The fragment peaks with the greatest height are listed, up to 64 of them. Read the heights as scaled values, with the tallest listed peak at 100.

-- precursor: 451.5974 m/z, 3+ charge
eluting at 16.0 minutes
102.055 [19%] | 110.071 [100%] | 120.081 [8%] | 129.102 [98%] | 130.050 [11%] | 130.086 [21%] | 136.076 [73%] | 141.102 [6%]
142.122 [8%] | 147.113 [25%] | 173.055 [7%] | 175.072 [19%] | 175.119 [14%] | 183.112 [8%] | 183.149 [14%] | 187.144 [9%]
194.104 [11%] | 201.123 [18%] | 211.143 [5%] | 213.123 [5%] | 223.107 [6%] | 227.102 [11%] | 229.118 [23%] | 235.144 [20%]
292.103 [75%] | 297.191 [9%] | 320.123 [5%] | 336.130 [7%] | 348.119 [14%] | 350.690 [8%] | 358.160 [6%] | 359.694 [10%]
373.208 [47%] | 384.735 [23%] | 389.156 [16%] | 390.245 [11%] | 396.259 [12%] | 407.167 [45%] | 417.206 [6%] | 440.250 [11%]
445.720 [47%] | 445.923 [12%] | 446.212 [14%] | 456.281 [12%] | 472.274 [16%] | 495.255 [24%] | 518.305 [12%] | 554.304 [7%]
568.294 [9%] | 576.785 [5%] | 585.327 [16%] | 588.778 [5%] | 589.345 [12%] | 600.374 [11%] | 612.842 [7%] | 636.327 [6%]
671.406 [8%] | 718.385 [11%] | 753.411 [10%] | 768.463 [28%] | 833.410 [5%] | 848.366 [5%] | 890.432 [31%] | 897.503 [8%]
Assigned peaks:
147.113: y1
373.208: y3
472.274: y4
600.374: y5
671.406: y6
768.463: y7
384.735: y7++
897.503: y8
612.842: y11++
456.281: b4
585.327: b5
753.411: b7
129.102: y1-H2O
130.086: y1-NH3
440.250: y8-H2O++
554.304: y10-H2O++
211.143: b2-NH3
568.294: b5-NH3
445.923: prec-NH3+++
297.191: internal-PAK
358.160: internal-EVE
396.259: internal-PAKV
102.055: E immonium
Ranking: {"KVEVEPAKVPEK": 0.99}
Modifications: none
Theoretical neutral mass: 1351.7711 Da
Precursor mass error: -0.6 ppm
Intensity explained: 36%
Cleavages seen: 8 of 11
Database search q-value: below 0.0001
From protein: Titin (Ttn, A2ASS6)
Residues: 10424-10435
Taxon: Mus musculus
Residues the ladder does not order: V2-V4, P10-E11

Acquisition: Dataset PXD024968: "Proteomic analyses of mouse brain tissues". Sample species: Mus musculus. Enzymatic digestion was performed using trypsin. Peptides were fragmented with HCD and the spectra were recorded on Q Exactive HF.